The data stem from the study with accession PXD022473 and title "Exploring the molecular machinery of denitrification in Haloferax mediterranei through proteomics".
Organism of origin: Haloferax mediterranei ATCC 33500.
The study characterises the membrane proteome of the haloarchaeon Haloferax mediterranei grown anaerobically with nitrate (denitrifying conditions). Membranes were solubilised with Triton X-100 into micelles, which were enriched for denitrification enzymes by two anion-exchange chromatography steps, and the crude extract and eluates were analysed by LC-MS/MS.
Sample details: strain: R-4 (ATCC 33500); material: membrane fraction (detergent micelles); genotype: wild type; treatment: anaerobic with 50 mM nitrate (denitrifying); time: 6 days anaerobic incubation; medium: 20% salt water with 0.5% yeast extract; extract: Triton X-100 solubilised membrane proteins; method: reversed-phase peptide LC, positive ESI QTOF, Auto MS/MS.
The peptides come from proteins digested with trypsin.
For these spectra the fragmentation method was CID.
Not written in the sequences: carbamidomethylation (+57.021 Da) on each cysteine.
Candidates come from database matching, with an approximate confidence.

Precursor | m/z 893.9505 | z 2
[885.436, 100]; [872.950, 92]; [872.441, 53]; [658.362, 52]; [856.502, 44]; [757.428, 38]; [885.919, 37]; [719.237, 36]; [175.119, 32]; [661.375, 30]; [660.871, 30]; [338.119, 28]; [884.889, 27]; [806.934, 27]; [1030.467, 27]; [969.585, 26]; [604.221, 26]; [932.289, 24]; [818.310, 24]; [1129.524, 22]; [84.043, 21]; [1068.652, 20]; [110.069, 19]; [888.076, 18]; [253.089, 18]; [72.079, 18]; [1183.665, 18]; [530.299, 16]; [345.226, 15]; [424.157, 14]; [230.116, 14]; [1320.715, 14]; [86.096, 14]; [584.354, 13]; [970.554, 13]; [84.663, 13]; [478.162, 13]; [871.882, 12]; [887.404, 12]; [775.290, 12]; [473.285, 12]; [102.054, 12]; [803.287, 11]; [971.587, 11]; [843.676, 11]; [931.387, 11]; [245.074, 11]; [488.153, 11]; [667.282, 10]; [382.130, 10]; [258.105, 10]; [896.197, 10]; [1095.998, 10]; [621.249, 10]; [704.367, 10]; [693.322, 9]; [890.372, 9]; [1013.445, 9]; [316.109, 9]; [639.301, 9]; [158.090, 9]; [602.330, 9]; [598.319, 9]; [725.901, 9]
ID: [Carbamyl]-MYEHDVIVVGAGGAGLR
How sure: fairly confident
Explained intensity: 56%
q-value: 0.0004
Protein match: succinate dehydrogenase (sdhA, I3R8D5)
Location: 1-17
Measured neutral mass: 1785.886 Da
Explained peaks:
- 175.119: y1
- 345.226: y3
- 473.285: y5
- 530.299: y6
- 658.362: y8
- 757.428: y9
- 856.502: y10
- 969.585: y11
- 1068.652: y12
- 1183.665: y13
- 1320.715: y14
- 660.871: y14^2
- 806.934: y16^2
- 338.119: b2
- 604.221: b4
- 719.237: b5
- 818.310: b6
- 931.387: b7
- 1030.467: b8
- 1129.524: b9
- 158.090: y1-NH3
- 885.436: p-NH3^2
- 72.079: immonium V
- 84.043: immonium E-H2O
- 86.096: immonium L/I
- 102.054: immonium E
- 110.069: immonium H
- 661.375: y14^2 M+1